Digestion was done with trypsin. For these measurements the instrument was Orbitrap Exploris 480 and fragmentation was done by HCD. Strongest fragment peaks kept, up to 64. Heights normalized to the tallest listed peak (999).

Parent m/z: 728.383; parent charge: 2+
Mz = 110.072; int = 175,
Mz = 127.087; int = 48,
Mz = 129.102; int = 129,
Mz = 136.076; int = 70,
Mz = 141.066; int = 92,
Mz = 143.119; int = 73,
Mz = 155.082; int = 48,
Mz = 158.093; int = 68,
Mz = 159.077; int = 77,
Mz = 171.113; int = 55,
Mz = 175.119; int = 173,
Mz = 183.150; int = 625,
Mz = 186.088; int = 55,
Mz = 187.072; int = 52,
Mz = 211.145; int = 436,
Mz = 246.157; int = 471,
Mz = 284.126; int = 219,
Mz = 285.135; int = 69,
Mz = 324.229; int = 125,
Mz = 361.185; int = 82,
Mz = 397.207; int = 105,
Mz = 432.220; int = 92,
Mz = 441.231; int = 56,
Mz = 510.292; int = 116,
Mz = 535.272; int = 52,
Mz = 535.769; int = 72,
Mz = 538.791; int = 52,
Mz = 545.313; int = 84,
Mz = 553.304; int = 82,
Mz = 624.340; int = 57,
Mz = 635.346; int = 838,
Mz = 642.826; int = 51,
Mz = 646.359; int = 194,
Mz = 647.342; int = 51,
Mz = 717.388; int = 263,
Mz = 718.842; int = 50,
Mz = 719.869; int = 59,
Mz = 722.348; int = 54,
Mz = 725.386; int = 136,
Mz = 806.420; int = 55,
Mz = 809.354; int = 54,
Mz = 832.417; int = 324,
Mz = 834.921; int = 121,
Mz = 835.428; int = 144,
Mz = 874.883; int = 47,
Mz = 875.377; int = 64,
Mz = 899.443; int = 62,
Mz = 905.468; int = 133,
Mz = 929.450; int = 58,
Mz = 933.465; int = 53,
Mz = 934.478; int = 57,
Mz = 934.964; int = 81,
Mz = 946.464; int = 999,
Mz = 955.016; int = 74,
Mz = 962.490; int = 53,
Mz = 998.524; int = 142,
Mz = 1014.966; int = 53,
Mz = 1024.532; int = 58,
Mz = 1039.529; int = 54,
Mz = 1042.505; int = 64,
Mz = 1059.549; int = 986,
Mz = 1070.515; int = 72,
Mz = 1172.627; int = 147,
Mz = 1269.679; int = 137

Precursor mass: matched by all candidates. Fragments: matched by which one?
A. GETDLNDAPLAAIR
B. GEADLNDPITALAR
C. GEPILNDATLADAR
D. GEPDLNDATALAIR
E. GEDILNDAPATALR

The answer is C, GEPILNDATLADAR.

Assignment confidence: 99%
Peak labels: y1-NH3 = 158.093; a2 = 159.077; y1 = 175.119; int. PI-CO = 183.150; b2 = 187.072; int. PI = 211.145; y2 = 246.157; b3 = 284.126; int. PIL = 324.229; y3 = 361.185; b4 = 397.207; y4 = 432.220; b5 = 510.292; y5 = 545.313; int. PILND = 553.304; b6 = 624.340; y12^2+ = 635.346; y6 = 646.359; y7 = 717.388; precursor-NH3^2+ = 719.869; b7-NH3 = 722.348; y8 = 832.417; y9-NH3 = 929.450; y9 = 946.464; b10 = 1024.532; y10-NH3 = 1042.505; y10 = 1059.549; y11 = 1172.627; y12 = 1269.679